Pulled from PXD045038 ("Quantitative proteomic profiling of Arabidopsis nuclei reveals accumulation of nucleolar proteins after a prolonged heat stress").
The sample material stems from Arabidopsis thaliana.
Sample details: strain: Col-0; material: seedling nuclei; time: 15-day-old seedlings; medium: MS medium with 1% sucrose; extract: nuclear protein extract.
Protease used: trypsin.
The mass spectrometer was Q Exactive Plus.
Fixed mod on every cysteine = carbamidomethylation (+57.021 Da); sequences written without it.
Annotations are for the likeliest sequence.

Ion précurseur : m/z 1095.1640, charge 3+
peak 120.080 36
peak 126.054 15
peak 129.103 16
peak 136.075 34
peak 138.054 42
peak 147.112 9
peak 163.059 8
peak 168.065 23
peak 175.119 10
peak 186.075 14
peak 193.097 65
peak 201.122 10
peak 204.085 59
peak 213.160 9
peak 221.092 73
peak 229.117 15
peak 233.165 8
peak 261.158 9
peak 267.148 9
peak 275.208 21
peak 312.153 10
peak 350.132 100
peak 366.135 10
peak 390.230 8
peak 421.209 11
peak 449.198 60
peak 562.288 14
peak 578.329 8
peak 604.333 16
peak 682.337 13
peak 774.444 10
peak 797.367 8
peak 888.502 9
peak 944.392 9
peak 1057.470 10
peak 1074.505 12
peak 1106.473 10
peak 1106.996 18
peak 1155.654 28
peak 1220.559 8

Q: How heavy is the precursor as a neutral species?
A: The calculation (m/z − 1.00728) × 3 returns 3282.470 Da.

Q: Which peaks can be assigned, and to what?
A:
mz,ion
147.112,y1 +K
275.208,y2 +K
390.230,y3 +D
682.337,y5 +YE
797.367,y6 +D
944.392,y7 +M(ox)
1057.470,y8 +L
1220.559,y9 +Y
1106.473,y17++
221.092,b2 +GY
350.132,b3 +E
449.198,b4 +V
562.288,b5 +I
129.103,y1-H2O
193.097,a2
421.209,a4
201.122,internal EV-CO
213.160,internal VI
229.117,internal EV
233.165,internal IF-CO
261.158,internal IF
312.153,internal DPV
120.080,immonium F
136.075,immonium Y

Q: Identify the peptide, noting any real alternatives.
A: GYEVIFFTDPVDEYLM(ox)QYLM(ox)DYEDKK, 99%

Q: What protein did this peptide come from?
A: Endoplasmin homolog (HSP90-7, Q9STX5), residues 592 to 617; number of other genes with the same peptide: 3.